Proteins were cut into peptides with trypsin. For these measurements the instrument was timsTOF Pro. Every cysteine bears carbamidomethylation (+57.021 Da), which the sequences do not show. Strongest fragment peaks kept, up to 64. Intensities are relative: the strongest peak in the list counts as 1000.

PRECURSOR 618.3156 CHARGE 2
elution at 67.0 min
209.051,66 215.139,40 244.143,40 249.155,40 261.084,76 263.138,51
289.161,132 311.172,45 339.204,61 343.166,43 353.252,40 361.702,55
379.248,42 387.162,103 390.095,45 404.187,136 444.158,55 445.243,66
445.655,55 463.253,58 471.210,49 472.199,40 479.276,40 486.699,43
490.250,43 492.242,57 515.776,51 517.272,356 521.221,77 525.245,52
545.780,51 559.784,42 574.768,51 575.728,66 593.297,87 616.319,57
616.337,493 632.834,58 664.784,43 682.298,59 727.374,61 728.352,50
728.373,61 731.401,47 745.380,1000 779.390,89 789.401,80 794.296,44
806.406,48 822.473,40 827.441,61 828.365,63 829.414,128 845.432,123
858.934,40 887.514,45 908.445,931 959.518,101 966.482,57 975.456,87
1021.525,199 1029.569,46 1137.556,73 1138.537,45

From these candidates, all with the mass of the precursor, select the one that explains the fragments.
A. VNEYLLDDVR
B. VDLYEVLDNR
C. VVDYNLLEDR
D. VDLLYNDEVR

B.

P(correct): 0.99
Assignments: 289.161 is y2 | 387.162 is y3-NH3 | 404.187 is y3 | 517.272 is y4 | 521.221 is int. DLYE | 616.337 is y5 | 727.374 is y6-H2O | 728.352 is y6-NH3 | 745.380 is y6 | 908.445 is y7 | 1021.525 is y8